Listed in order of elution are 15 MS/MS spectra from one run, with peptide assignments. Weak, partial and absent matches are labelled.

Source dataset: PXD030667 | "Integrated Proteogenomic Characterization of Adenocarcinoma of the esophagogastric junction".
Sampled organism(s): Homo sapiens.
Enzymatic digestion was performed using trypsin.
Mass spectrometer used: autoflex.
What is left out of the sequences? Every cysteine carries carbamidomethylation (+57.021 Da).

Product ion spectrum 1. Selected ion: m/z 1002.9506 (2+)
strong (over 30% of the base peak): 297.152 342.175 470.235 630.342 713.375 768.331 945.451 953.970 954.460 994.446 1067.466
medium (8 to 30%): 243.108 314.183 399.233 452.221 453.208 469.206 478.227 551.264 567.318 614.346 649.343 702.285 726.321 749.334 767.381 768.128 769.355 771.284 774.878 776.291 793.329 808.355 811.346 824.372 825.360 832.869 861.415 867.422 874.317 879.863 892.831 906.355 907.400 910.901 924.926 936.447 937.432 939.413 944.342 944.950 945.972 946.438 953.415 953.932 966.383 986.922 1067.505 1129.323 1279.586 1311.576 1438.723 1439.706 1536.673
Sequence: QGGVQPQAGDGAQT[+79.9663]PKEEK [90%]
Modified residues: phosphorylation on T14
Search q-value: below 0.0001
Taxon: Homo sapiens
Labelled peaks: [(243.108, "b3"), (297.152, "PQA internal"), (314.183, "a4"), (342.175, "b4"), (452.221, "b5-H2O"), (453.208, "b5-NH3"), (470.235, "b5"), (630.342, "y5"), (713.375, "y6-H3PO4"), (768.331, "y14++"), (811.346, "y6"), (861.415, "y17-H3PO4++"), (939.413, "y7"), (953.970, "prec-H3PO4++"), (994.446, "prec-NH3++"), (1067.466, "y9")]

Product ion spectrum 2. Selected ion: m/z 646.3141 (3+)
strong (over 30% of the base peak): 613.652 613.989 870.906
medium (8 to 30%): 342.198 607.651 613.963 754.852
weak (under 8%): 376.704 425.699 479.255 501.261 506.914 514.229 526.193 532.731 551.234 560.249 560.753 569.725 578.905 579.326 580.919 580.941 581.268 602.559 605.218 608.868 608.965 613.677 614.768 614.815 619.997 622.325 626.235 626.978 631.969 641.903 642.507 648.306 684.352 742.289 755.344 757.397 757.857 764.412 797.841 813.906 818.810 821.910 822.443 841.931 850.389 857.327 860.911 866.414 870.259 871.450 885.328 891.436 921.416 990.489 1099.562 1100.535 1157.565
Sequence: PVPERPAAGPDS[+79.9663]PRPGTR [90%]
Modified residues: phosphorylation on S12
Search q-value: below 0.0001
Taxon: Homo sapiens
Labelled peaks: [(342.198, "y6++"), (376.704, "y7-H3PO4++"), (425.699, "y7++"), (551.234, "y10-H2O++"), (560.249, "y10++"), (560.753, "y10++ 13C"), (579.326, "b5"), (580.941, "y16+++"), (613.652, "prec-H3PO4+++"), (613.963, "y17+++"), (613.989, "prec-H3PO4+++ 13C"), (622.325, "PERPAA internal"), (757.857, "y14++"), (821.910, "y16-H3PO4++"), (850.389, "y7"), (870.906, "y16++"), (871.450, "y17-H3PO4++")]

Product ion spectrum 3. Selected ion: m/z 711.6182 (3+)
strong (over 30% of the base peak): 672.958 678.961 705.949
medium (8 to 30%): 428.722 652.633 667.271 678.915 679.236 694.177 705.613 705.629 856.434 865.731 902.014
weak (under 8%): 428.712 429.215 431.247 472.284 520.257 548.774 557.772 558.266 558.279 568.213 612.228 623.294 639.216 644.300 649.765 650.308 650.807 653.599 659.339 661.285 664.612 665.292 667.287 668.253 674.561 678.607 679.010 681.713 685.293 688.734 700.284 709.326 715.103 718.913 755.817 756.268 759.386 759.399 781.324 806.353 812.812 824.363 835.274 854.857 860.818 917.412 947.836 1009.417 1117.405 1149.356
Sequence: GRNS[+79.9663]ATS[+79.9663]ADEQPHIGNYR [45%]; GRNS[+79.9663]AT[+79.9663]SADEQPHIGNYR [25%]; GRNSAT[+79.9663]S[+79.9663]ADEQPHIGNYR [20%]
The doubt is over which residue is modified.
Taxon: Homo sapiens
Labelled peaks, assuming the first: [(428.722, "y7++"), (639.216, "b11++"), (650.308, "y11++"), (650.807, "y11++ 13C"), (678.961, "prec-H3PO4+++"), (679.236, "b12-NH3++"), (705.613, "prec-H2O+++"), (705.949, "prec-NH3+++"), (756.268, "b13++"), (759.386, "y6"), (812.812, "b14++"), (856.434, "y7"), (1149.356, "b10")]

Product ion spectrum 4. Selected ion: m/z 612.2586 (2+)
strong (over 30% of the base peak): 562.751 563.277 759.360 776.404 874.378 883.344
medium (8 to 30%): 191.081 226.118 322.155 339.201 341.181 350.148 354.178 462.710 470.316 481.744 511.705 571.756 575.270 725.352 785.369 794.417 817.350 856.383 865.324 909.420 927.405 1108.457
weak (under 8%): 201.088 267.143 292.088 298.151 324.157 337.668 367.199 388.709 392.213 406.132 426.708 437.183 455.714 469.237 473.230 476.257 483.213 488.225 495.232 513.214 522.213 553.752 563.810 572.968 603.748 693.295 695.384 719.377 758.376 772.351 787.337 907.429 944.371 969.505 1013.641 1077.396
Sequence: YWGPAS[+79.9663]PTHK [55%]; YWGPASPT[+79.9663]HK [35%]
The doubt is over which residue is modified.
Taxon: Homo sapiens
Labelled peaks, assuming the first: [(226.118, "GPA internal"), (267.143, "y2-NH3"), (322.155, "a2"), (350.148, "b2"), (388.709, "y8-H3PO4++"), (481.744, "y9-H3PO4++"), (522.213, "y9-NH3++"), (563.277, "prec-H3PO4++"), (575.270, "b5"), (603.748, "prec-NH3++"), (719.377, "y7-H3PO4"), (776.404, "y8-H3PO4"), (817.350, "y7"), (856.383, "y8-H2O"), (874.378, "y8")]

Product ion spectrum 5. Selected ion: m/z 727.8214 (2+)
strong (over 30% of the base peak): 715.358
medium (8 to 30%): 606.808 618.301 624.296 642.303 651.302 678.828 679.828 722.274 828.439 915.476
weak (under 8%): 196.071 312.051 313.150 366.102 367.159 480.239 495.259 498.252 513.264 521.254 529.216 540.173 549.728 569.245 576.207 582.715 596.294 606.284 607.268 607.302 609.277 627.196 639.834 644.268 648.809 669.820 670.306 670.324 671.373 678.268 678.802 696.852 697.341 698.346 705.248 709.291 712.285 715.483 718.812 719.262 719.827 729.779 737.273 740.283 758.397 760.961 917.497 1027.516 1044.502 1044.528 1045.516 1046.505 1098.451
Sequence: GSS[+79.9663]VESLPPTSEGK [95%]
Modified residues: phosphorylation on S3
Taxon: Homo sapiens
Labelled peaks: [(313.150, "b4-H3PO4"), (521.254, "y5"), (529.216, "b6-H3PO4"), (540.173, "b5"), (606.808, "y12-H3PO4++"), (618.301, "y6"), (627.196, "b6"), (642.303, "b7-H3PO4"), (678.828, "prec-H3PO4++"), (697.341, "y7-H2O"), (698.346, "y7-NH3"), (712.285, "a7"), (715.358, "y7"), (718.812, "prec-H2O++"), (722.274, "b7-H2O"), (740.283, "b7"), (828.439, "y8"), (915.476, "y9"), (1044.528, "y10")]

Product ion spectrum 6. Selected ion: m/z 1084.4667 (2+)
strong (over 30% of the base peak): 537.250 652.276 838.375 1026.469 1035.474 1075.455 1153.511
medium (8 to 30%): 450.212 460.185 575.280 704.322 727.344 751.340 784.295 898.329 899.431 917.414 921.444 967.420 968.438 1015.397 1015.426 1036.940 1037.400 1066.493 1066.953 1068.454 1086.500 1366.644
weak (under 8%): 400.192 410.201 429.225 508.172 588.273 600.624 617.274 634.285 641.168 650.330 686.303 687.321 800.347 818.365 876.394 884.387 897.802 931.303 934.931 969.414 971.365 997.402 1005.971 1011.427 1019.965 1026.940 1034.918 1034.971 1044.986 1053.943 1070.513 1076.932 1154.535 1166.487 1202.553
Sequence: ETKS[+79.9663]FENVSVESVDSSSEK [80%]; ET[+79.9663]KSFENVSVESVDSSSEK [15%]
The doubt is over which residue is modified.
Taxon: Homo sapiens
Labelled peaks, assuming the first: [(450.212, "y4"), (508.172, "b4-H2O"), (537.250, "y5"), (575.280, "b5-H3PO4"), (652.276, "y6"), (704.322, "b6-H3PO4"), (751.340, "y7"), (784.295, "b6-H2O"), (818.365, "b7-H3PO4"), (838.375, "y8"), (898.329, "b7-H2O"), (967.420, "y9"), (969.414, "y17++"), (997.402, "b8-H2O"), (1011.427, "b18++"), (1015.426, "b8"), (1019.965, "y18++"), (1035.474, "prec-H3PO4++"), (1066.493, "y10"), (1075.455, "prec-H2O++"), (1153.511, "y11"), (1366.644, "y13")]

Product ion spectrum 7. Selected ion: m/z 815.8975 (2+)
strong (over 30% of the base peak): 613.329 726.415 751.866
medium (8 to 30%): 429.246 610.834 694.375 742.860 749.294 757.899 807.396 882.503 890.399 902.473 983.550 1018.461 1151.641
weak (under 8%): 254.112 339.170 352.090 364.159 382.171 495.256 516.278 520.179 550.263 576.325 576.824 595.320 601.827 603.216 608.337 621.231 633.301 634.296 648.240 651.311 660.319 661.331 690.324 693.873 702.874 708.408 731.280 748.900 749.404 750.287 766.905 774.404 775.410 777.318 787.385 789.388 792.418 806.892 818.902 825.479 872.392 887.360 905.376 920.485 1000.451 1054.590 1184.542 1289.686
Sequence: GAPSS[+79.9663]PATGVLPSPQGK [95%]
Modified residues: phosphorylation on S5
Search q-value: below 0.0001
Taxon: Homo sapiens
Labelled peaks: [(352.090, "PSS[+79.9663] internal"), (382.171, "b5-H3PO4"), (429.246, "y4"), (516.278, "y5"), (520.179, "PSS[+79.9663]PA internal"), (550.263, "b7-H3PO4"), (576.325, "y12++"), (595.320, "y6-H2O"), (610.834, "y13-H3PO4++"), (613.329, "y6"), (621.231, "PSS[+79.9663]PAT internal"), (648.240, "b7"), (651.311, "b8-H3PO4"), (702.874, "y15-H3PO4++"), (708.408, "y7-H2O"), (726.415, "y7"), (731.280, "b8-H2O"), (742.860, "y15-H2O++"), (751.866, "y15++"), (766.905, "prec-H3PO4++"), (787.385, "y16++"), (806.892, "prec-H2O++"), (825.479, "y8"), (882.503, "y9"), (887.360, "b10-H2O"), (905.376, "b10"), (920.485, "b11-H3PO4"), (983.550, "y10"), (1000.451, "b11-H2O"), (1018.461, "b11"), (1054.590, "y11"), (1151.641, "y12"), (1184.542, "b13-H2O")]

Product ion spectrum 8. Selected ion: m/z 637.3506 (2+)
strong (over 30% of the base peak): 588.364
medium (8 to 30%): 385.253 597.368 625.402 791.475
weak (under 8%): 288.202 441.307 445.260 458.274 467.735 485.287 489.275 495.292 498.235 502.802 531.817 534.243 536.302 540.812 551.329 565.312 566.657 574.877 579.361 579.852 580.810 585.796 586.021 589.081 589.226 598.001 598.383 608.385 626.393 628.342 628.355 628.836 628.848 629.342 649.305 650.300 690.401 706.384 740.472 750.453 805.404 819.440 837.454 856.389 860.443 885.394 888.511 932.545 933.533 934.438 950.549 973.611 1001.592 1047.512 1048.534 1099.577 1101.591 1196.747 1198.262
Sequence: LLLERPS[+79.9663]PIR [99%]
Modified residues: phosphorylation on S7
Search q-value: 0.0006
Taxon: Homo sapiens
Labelled peaks: [(288.202, "y2"), (385.253, "y3"), (467.735, "y7++"), (531.817, "y9-H3PO4++"), (534.243, "y4-H2O"), (551.329, "y5-H3PO4"), (580.810, "y9++"), (588.364, "prec-H3PO4++"), (608.385, "b5-NH3"), (625.402, "b5"), (628.355, "prec-H2O++"), (628.836, "prec-NH3++"), (629.342, "prec-NH3++ 13C"), (649.305, "y5"), (791.475, "b7-H3PO4"), (805.404, "y6"), (934.438, "y7"), (1099.577, "b9")]

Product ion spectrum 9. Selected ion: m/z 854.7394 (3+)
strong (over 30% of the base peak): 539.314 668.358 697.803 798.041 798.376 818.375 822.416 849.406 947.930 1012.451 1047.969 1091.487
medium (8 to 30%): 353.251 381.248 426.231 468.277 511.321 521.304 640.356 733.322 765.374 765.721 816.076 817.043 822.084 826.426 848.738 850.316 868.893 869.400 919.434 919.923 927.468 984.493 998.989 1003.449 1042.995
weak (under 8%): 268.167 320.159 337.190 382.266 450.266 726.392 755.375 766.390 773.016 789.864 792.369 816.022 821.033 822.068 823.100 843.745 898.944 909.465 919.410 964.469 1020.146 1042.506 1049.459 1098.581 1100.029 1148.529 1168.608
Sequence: LGPLSAEGTTGLAPAGQTSEES[+79.9663]RPR [50%]; LGPLSAEGTTGLAPAGQTS[+79.9663]EESRPR [35%]; LGPLSAEGTTGLAPAGQT[+79.9663]SEESRPR [15%]
The doubt is over which residue is modified.
Labelled peaks, assuming the first: [(268.167, "b3"), (353.251, "a4"), (381.248, "b4"), (450.266, "b5-H2O"), (468.277, "b5"), (511.321, "a6"), (521.304, "b6-H2O"), (539.314, "b6"), (668.358, "b7"), (697.803, "y12++"), (733.322, "y13++"), (755.375, "y6-H3PO4"), (789.864, "y14++"), (798.041, "y23+++"), (798.376, "y23+++ 13C"), (817.043, "y24+++"), (818.375, "y15++"), (822.084, "prec-H3PO4+++"), (822.416, "prec-H3PO4+++ 13C"), (826.426, "b9"), (848.738, "prec-H2O+++"), (868.893, "y16++"), (869.400, "y16++ 13C"), (898.944, "y18-H3PO4++"), (909.465, "b10-H2O"), (927.468, "b10"), (947.930, "y18++"), (984.493, "b11"), (998.989, "y20-H3PO4++"), (1003.449, "y19-H2O++"), (1012.451, "y19++"), (1042.506, "y21-H3PO4++"), (1047.969, "y20++"), (1091.487, "y21++"), (1168.608, "b13")]

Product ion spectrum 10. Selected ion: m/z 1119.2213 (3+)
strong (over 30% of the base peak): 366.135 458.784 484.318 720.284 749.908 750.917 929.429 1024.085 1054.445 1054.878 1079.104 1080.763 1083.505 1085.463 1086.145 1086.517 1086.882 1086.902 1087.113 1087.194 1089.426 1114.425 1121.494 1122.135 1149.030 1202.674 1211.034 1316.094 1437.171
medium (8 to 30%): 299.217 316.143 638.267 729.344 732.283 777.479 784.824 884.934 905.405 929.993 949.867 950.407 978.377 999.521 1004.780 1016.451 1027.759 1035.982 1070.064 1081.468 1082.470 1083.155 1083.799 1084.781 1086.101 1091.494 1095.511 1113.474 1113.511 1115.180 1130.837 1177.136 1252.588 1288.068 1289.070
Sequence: RVASGPS[+79.9663]PGEGISPQSAQAPQAPGDNHVVPVLR [40%]; RVASGPSPGEGIS[+79.9663]PQSAQAPQAPGDNHVVPVLR [10%]; RVAS[+79.9663]GPSPGEGISPQSAQAPQAPGDNHVVPVLR [10%]; something else [40%]
The doubt is over which residue is modified.
Labelled peaks, assuming the first: [(299.217, "a3"), (484.318, "y4"), (749.908, "y14++"), (929.429, "b19++"), (1202.674, "y11")]

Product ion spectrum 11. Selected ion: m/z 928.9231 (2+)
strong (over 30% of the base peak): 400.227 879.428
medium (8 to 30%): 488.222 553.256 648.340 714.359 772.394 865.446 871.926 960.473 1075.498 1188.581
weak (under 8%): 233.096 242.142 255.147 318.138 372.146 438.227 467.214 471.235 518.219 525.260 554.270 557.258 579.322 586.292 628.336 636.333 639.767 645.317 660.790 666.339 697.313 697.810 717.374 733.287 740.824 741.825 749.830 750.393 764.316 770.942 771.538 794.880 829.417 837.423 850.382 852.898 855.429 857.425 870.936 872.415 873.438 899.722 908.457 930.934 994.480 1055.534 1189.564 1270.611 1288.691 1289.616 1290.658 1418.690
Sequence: S[+79.9663]SLAETLDSTGSLDPQR [65%]; SS[+79.9663]LAETLDSTGSLDPQR [35%]
The doubt is over which residue is modified.
Taxon: Homo sapiens
Labelled peaks, assuming the first: [(400.227, "y3"), (628.336, "y5"), (645.317, "y12++"), (764.316, "b7-H2O"), (772.394, "y7"), (855.429, "y8-H2O"), (873.438, "y8"), (960.473, "y9"), (1075.498, "y10"), (1188.581, "y11"), (1289.616, "y12"), (1418.690, "y13")]

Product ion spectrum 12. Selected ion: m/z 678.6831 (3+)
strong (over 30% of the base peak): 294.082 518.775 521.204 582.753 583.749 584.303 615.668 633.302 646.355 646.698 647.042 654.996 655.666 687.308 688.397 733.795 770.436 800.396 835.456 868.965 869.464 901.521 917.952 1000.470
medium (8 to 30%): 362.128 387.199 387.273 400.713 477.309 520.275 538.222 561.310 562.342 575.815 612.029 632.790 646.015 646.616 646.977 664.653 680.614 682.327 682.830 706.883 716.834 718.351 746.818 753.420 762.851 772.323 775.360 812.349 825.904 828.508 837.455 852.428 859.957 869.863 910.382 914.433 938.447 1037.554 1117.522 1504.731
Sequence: AKSY[+79.9663]EILLHEVPIEGQK [60%]; AKS[+79.9663]YEILLHEVPIEGQK [30%]
The doubt is over which residue is modified.
Taxon: Homo sapiens
Labelled peaks, assuming the first: [(518.775, "y9++"), (632.790, "b10++"), (646.015, "prec-H3PO4+++"), (654.996, "y16+++"), (682.327, "b11++"), (682.830, "b11++ 13C"), (688.397, "y12++"), (753.420, "y7-NH3"), (770.436, "y7"), (772.323, "b6"), (917.952, "y15++"), (1117.522, "b9-H2O")]

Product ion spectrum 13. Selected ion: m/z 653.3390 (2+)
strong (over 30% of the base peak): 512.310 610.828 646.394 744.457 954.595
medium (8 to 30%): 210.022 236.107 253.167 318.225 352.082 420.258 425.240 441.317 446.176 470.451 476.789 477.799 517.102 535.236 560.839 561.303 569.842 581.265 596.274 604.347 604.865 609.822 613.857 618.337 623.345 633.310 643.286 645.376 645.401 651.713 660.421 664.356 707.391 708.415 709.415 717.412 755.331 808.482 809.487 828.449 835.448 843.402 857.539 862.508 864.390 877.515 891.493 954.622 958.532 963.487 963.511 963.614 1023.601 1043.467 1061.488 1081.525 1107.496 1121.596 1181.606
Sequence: SPS[+79.9663]PLVSLQAVK [99%]
Modified residues: phosphorylation on S3
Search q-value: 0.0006
Taxon: Homo sapiens
Labelled peaks: [(477.799, "y9++"), (512.310, "y10-H3PO4++"), (560.839, "y11-H3PO4++"), (561.303, "y10++"), (604.347, "prec-H3PO4++"), (609.822, "y11++"), (643.286, "b6-H2O"), (645.401, "y6"), (744.457, "y7"), (843.402, "b8-H2O"), (857.539, "y8"), (891.493, "b9-H3PO4"), (954.595, "y9"), (1023.601, "y10-H3PO4"), (1043.467, "b10-NH3"), (1121.596, "y10")]

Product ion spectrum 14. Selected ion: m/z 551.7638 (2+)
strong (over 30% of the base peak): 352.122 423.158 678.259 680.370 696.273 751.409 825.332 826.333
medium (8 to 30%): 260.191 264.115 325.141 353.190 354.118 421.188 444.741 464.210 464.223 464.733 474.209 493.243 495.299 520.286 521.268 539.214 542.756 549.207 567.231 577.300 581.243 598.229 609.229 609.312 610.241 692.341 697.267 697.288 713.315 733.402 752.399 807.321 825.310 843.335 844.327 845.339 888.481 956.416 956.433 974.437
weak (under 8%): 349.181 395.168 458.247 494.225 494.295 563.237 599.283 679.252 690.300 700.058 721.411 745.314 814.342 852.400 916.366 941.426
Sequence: [+42.0106]-GDHAWSFLK [99%]
Modified residues: acetylation on the N-terminus
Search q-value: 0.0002
Taxon: Homo sapiens
Labelled peaks: [(260.191, "y2"), (352.122, "b3"), (395.168, "a4"), (421.188, "WSF internal"), (423.158, "b4"), (444.741, "y7++"), (493.243, "y8-H2O++"), (494.295, "y4"), (542.756, "prec-H2O++"), (581.243, "a5"), (609.229, "b5"), (678.259, "b6-H2O"), (680.370, "y5"), (696.273, "b6"), (733.402, "y6-H2O"), (751.409, "y6"), (825.332, "b7-H2O"), (843.335, "b7"), (888.481, "y7"), (956.433, "b8")]

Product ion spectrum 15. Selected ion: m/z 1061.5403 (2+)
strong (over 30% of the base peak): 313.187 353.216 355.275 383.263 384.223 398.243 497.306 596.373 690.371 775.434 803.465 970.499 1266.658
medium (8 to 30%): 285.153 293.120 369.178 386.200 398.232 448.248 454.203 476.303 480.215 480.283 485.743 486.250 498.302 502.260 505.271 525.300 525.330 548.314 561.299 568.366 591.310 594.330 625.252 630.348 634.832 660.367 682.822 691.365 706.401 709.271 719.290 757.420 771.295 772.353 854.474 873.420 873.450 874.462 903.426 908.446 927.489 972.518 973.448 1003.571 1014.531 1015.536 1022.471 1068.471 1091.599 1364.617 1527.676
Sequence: VNVALVYPPTPTVIS[+79.9663]PCSK [80%]; VNVALVYPPTPTVISPCS[+79.9663]K [10%]
The doubt is over which residue is modified.
Taxon: Homo sapiens
Labelled peaks, assuming the first: [(285.153, "NVA internal"), (313.187, "b3"), (383.263, "VALV internal"), (384.223, "b4"), (480.283, "b5-NH3"), (497.306, "b5"), (596.373, "b6"), (771.295, "y6"), (873.450, "y8-H3PO4"), (970.499, "y9-H3PO4"), (1068.471, "y9")]